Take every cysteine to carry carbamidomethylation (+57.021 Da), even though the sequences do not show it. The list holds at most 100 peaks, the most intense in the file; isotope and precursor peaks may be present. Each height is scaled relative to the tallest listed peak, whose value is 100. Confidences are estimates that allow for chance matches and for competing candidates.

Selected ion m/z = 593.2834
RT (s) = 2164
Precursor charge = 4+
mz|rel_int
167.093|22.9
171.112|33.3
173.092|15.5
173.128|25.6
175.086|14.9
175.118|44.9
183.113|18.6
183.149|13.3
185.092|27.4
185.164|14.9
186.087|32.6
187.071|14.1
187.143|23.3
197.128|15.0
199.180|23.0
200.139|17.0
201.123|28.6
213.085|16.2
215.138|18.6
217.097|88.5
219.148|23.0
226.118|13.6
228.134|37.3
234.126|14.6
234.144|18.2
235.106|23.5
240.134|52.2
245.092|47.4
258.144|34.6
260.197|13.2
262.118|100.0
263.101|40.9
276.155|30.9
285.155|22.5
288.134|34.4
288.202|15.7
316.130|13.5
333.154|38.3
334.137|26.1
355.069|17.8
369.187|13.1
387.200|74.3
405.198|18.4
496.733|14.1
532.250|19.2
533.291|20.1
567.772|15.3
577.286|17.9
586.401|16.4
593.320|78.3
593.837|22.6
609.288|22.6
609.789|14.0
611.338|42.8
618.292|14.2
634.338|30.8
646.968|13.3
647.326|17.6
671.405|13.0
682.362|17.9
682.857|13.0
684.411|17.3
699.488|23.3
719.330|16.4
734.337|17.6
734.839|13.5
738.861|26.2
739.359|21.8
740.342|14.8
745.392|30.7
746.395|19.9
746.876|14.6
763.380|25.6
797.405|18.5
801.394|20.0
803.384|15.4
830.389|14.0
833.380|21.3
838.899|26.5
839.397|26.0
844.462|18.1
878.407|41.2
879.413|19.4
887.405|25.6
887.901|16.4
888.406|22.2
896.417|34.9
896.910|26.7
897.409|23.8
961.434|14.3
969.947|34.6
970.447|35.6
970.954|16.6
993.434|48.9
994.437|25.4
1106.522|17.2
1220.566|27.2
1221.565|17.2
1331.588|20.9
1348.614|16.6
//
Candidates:
1) FNAVFDAEKQNLDDETKEEK, probability 0.99
Modified residues: none | Elemental formula: C102H156N26O39 | Monoisotopic mass: 2369.1023 Da | Mass error: +0.9 ppm | Intensity explained: 39% | Bond coverage: 17 of 19 | Protein: Uncharacterized protein (PTTT1_LOCUS44827, A0A8J9XBC8) | Taxon: Phaeodactylum tricornutum | Observed mass: 2369.104 Da | Order not shown by the fragments: F1-N2, E19-K20
Matched peaks:
262.118: b2
993.434: y8
245.092: b2-NH3
878.407: y7
333.154: b3
970.447: y16++ isotope
896.417: y15++
258.144: y2-H2O
969.947: y16++
276.155: y2
634.338: y5
1220.566: y10
838.899: y14++
738.861: y12++
334.137: int. FDA
839.397: y14++ isotope
763.380: y6
887.405: y15-H2O++
994.437: y8 isotope
285.155: int. NAV
888.406: y15-H2O++ 2nd isotope
739.359: y12++ isotope
1331.588: y11-NH3
533.291: y4
879.413: y7 isotope
405.198: y3
1221.565: y10 isotope
1106.522: y9
1348.614: y11
970.954: y16++ 2nd isotope
887.901: y15-H2O++ isotope
803.384: y13++
961.434: y16-NH3++
830.389: y14-NH3++
316.130: b3-NH3
646.968: y16+++

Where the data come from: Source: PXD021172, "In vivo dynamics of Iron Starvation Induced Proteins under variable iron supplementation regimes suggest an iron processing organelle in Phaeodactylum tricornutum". The sample derives from Phaeodactylum tricornutum. Recorded for this sample: material: cells. Digested with trypsin. The instrument in this experiment was Q Exactive Plus.